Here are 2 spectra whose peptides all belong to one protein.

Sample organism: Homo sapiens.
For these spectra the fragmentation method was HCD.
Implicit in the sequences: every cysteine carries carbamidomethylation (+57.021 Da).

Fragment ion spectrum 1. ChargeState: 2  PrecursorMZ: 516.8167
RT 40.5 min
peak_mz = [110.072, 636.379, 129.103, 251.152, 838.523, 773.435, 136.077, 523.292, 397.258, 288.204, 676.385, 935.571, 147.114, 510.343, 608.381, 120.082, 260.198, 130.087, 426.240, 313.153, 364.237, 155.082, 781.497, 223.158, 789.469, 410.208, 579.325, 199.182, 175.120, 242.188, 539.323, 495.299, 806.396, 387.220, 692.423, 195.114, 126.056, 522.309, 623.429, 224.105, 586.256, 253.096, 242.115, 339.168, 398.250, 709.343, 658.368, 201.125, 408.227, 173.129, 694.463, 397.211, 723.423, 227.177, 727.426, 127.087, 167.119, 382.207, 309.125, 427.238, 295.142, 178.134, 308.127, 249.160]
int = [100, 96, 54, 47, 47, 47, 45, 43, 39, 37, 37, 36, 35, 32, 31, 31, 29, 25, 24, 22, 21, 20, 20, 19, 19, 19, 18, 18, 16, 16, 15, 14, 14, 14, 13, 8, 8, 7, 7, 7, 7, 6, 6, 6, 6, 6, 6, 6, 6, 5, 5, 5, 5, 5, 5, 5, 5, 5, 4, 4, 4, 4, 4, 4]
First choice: PPGSAIIHIK - 0.99
Assigned peaks:
147.11 y1
260.20 y2
397.26 y3
510.34 y4
623.43 y5
694.46 y6
781.50 y7
838.52 y8
935.57 y9
195.11 b2
339.17 b4
410.21 b5
523.29 b6
636.38 b7
773.44 b8
387.22 b8 2+
129.10 y1-H2O
130.09 y1-NH3
242.19 y2-H2O
167.12 a2
495.30 a6
608.38 a7
127.09 int. PG-CO
155.08 int. PG
199.18 int. II-CO
223.16 int. IH-CO
224.11 int. PGS-H2O
227.18 int. II
242.12 int. PGS
251.15 int. IH
313.15 int. PGSA
364.24 int. IIH
426.24 int. PGSAI
539.32 int. PGSAII
110.07 imm H

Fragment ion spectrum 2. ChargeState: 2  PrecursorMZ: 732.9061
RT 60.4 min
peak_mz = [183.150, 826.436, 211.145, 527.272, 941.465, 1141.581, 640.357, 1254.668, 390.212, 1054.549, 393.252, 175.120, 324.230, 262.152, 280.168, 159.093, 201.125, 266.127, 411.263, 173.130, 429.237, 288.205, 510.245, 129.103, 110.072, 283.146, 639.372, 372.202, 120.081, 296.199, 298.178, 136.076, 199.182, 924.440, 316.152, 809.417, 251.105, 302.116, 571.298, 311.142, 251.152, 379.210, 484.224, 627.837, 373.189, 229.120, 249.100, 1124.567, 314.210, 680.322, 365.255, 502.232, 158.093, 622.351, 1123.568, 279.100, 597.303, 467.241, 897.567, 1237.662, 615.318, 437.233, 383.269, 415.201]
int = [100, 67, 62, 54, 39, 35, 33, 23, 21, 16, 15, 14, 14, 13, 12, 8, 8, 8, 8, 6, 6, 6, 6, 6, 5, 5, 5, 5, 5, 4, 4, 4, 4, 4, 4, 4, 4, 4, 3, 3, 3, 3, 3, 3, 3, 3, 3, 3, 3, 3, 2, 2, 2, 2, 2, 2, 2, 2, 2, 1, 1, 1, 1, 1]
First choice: PILSLDWLHQSR - 0.99
Assigned peaks:
175.12 y1
262.15 y2
390.21 y3
527.27 y4
640.36 y5
826.44 y6
941.47 y7
1054.55 y8
1141.58 y9
571.30 y9 2+
1254.67 y10
627.84 y10 2+
211.15 b2
324.23 b3
411.26 b4
639.37 b6
158.09 y1-NH3
372.20 y3-H2O
373.19 y3-NH3
510.25 y4-NH3
622.35 y5-H2O
809.42 y6-NH3
924.44 y7-NH3
1123.57 y9-H2O
393.25 b4-H2O
183.15 a2
383.27 a4
173.13 int. LS-CO
201.13 int. LS
229.12 int. LD
251.15 int. LH
266.13 int. HQ
296.20 int. ILS-H2O
302.12 int. DW
314.21 int. ILS
316.15 int. SLD
379.21 int. LHQ
415.20 int. LDW
429.24 int. LSLD
437.23 int. WLH
502.23 int. SLDW
110.07 imm H
159.09 imm W

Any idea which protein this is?
Mediator of DNA damage checkpoint protein 1 (MDC1, Q14676).